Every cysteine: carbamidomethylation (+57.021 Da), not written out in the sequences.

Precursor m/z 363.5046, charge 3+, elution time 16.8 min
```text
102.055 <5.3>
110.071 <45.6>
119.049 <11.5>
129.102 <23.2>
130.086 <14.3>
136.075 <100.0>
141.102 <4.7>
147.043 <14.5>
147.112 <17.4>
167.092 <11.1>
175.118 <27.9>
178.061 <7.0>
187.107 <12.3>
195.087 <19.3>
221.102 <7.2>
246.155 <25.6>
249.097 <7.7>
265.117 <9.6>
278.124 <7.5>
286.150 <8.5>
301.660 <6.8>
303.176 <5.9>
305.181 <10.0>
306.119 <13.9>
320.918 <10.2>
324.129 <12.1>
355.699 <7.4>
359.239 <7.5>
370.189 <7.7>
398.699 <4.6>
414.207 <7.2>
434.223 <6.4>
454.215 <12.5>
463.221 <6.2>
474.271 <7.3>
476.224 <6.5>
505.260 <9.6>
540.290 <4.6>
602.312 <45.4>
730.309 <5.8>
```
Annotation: [(147.11, "y1"), (305.18, "y3"), (434.22, "y4"), (505.26, "y5"), (602.31, "y6"), (301.66, "y6²⁺"), (370.19, "y7²⁺"), (398.70, "y8²⁺"), (463.22, "y9²⁺"), (129.10, "y1-H2O"), (130.09, "y1-NH3"), (454.22, "y9-H2O²⁺"), (265.12, "a2"), (167.09, "internal GH-CO"), (195.09, "internal GH"), (306.12, "internal EGH-H2O"), (324.13, "internal EGH"), (102.06, "immonium E"), (110.07, "immonium H"), (136.08, "immonium Y")]
Top hit: YEGHPAEGTK (confidence 99%)
Modifications: none
Elemental formula: C47H69N13O17
Monoisotopic mass: 1087.4934 Da
Precursor mass error: -1.3 ppm
Matched intensity: 66%
Cleavages seen: 8 of 9
Source protein: YLP motif-containing protein 1 (YLPM1, P49750)
Taxon: Homo sapiens
Neutral mass: 1087.492 Da

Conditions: Sampled organism(s): Homo sapiens. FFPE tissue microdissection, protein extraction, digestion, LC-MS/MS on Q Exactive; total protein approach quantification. The sample: material: colorectal tissue, microdissected cells (FFPE); clinical group: cancer. Digested with trypsin. These are HCD spectra.